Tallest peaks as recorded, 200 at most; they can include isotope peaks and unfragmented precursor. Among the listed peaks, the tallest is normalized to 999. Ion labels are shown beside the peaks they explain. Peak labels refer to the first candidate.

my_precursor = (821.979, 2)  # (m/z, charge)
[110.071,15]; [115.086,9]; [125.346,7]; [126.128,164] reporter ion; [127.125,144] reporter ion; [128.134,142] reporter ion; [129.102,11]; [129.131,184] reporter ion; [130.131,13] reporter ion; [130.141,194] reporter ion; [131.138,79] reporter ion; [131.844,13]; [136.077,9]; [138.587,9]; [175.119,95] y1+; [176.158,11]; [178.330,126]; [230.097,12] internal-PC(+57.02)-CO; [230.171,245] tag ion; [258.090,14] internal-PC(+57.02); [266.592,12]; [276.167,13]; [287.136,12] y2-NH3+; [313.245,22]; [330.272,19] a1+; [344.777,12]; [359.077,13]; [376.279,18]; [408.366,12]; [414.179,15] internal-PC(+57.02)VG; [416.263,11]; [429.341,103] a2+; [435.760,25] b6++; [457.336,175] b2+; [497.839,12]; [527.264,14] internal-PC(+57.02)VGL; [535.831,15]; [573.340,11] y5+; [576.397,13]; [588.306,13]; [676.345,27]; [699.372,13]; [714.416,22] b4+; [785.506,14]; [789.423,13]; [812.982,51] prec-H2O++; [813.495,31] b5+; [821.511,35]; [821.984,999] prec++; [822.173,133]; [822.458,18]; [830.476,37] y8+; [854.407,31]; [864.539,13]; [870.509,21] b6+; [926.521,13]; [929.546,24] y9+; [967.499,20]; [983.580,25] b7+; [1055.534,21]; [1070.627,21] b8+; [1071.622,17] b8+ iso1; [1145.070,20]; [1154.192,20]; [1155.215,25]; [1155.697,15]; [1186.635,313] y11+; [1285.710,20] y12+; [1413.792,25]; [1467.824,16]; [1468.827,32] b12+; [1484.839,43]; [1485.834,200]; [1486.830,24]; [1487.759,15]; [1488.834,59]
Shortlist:
  K(+229.16)VPC(+57.02)VGLSIGVER	0.75
  (+229.16)-KVPC(+57.02)VGLSIGVER	0.10
Too few site-determining ions to place the modification firmly.
Measured neutral mass: 1641.943 Da

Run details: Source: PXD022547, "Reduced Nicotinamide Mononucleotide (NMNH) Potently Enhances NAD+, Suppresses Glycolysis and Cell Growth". Sample from Homo sapiens. Sample conditions: material: cultured cells. Digestion protease: trypsin. Fragmentation: HCD; instrument: Orbitrap Fusion Lumos.